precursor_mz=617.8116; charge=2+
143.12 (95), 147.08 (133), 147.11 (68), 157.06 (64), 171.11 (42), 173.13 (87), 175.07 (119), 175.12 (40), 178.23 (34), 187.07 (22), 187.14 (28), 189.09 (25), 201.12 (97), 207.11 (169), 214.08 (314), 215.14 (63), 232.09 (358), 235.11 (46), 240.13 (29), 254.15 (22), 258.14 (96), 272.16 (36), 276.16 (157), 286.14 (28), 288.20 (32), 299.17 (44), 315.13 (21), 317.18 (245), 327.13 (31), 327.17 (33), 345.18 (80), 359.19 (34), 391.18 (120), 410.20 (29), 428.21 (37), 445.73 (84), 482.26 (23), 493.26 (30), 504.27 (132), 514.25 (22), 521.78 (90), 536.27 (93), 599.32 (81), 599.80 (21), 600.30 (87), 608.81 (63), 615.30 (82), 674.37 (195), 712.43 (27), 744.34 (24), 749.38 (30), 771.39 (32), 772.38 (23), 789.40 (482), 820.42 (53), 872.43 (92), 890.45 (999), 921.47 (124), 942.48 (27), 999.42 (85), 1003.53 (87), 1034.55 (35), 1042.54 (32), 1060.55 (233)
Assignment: SSGLTN[Deamidated]GILDEK [0.99]
Mods: deamidation on N6
Formula: C51H87N13O22
Intensity explained: 76%
Source protein: Guanine nucleotide-binding protein-like 3 (Gnl3, Q8CI11)
Species: Mus musculus
Observed mass: 1233.609 Da
Fragment ions: 147.11 y1 | 276.16 y2 | 391.18 y3 | 504.27 y4 | 674.37 y6 | 789.40 y7 | 890.45 y8 | 445.73 y8^2 | 1003.53 y9 | 1060.55 y10 | 175.07 b2 | 232.09 b3 | 345.18 b4 | 258.14 y2-18 | 771.39 y7-18 | 772.38 y7-17 | 872.43 y8-18 | 493.26 y9-18^2 | 1042.54 y10-18 | 521.78 y10-18^2 | 157.06 b2-18 | 214.08 b3-18 | 327.17 b4-18 | 428.21 b5-18 | 147.08 a2 | 317.18 a4 | 608.81 precursor-18^2 | 143.12 internal-GL-28 | 171.11 internal-GL | 187.14 internal-LT-28 | 215.14 internal-LT | 254.15 internal-GLT-18 | 272.16 internal-GLT | 286.14 internal-N[Deamidated]GI | 359.19 internal-SGLT

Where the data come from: The sample analysed here came from Mus musculus. Conditions of this sample: strain: TSGFP trophoblast stem cell line; material: trophoblast stem cells; genotype: Tbl1x-3xFlag overexpression; treatment: PD0325901; dose: 3 µM; extract: anti-FLAG co-immunoprecipitation of nuclear extract, on-bead digest; method: Orbitrap Fusion Lumos. Digested with trypsin. Precursors were fragmented using HCD.